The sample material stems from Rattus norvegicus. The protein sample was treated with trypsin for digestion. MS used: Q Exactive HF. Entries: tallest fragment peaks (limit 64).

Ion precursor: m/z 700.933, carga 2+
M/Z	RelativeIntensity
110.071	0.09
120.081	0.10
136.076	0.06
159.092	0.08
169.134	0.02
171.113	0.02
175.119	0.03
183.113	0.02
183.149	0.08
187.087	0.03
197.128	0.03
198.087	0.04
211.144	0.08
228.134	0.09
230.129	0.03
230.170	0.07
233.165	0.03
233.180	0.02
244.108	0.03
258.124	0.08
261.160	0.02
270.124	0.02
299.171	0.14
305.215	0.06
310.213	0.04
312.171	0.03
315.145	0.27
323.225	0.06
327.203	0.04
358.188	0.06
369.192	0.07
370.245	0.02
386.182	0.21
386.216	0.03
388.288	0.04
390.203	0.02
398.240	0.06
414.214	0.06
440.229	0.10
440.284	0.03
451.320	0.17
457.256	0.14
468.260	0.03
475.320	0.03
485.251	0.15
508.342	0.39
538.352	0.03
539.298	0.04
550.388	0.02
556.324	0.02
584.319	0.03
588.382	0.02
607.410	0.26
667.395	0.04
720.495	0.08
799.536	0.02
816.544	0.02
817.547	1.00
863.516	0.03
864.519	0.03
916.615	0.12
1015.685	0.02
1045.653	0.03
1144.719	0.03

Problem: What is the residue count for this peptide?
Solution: 11 residues in total.

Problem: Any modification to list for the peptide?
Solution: Yes. Modification list: a TMTpro tag on K11.

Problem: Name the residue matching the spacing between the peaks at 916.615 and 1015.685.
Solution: With a residue mass of 99.068, valine (V) matches the gap of 99.070.

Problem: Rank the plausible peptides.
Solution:
1. AWGAVVPLVGK(+304.21) - secure, 99%

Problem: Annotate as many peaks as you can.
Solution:
y5+: 817.55
y2+: 508.34
b3+: 315.15
y3+: 607.41
b4+: 386.18
y1+: 451.32
b5+: 485.25
a5+: 457.26
y6+: 916.62
int. GAV: 228.13
int. PL-CO: 183.15
b2+: 258.12
int. PL: 211.14
y4+: 720.50
immonium W: 159.09
tag ion: 305.22
int. WGAV: 414.21
a4+: 358.19
int. GAVV: 327.20
int. VPL: 310.21
b6+: 584.32
a2+: 230.13
int. WG: 244.11
int. VP: 197.13
a6+: 556.32
int. VP-CO: 169.13
y7+: 1015.69
int. AV: 171.11

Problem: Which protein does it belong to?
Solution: Fam49b protein (Cyrib, B2GUZ9), residues 79 to 89.

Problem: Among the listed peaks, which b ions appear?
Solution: b2, b3, b4, b5 and b6.

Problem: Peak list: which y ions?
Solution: y1, y2, y3, y4, y5, y6 and y7.

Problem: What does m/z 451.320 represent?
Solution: m/z 451.320 is assigned as y1+, that is, the last residue (K), charge 1+.